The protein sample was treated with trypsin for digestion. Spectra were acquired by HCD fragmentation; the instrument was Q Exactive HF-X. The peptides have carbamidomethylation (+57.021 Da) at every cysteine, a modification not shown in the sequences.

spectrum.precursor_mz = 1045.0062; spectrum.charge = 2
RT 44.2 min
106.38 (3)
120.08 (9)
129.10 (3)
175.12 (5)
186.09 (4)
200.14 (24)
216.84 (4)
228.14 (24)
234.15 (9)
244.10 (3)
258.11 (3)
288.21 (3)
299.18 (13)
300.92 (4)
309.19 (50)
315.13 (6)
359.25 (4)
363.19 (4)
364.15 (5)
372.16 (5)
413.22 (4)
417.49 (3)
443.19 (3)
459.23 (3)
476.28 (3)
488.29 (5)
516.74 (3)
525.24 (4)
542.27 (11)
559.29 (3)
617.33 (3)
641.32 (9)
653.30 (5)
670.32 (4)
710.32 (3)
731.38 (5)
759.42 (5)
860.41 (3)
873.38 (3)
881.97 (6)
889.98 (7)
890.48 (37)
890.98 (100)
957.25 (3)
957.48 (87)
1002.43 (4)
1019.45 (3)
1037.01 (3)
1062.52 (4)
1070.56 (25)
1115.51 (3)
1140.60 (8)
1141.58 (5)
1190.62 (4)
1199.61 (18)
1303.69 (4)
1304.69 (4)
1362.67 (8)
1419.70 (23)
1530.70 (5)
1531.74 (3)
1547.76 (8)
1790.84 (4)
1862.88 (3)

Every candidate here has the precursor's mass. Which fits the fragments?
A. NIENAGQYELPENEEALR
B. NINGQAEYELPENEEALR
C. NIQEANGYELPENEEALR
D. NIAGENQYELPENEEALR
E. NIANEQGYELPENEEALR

E
b and y ions that find a matching peak: 15 for A, 13 for B, 15 for C, 15 for D and 19 for E.

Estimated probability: 99%
Interpreted peaks: y(1) 175.12; y(2) 288.21; y(3) 359.25; y(4) 488.29; y(5) 617.33; y(6) 731.38; y(8) 957.48; y(9) 1070.56; y(10) 1199.61; y(11) 1362.67; y(12) 1419.70; y(13) 1547.76; y(15) 1790.84; b(2) 228.14; b(3) 299.18; b(4) 413.22; b(5) 542.27; b(6) 670.32; b(9) 1019.45; b(5)-NH3 525.24; b(6)-NH3 653.30; b(7)-NH3 710.32; b(8)-NH3 873.38; b(9)-NH3 1002.43; b(10)-NH3 1115.51; a(2) 200.14; AN internal 186.09; NE internal 244.10; EQ internal 258.11; ANE internal 315.13; NEQ internal 372.16; ANEQ internal 443.19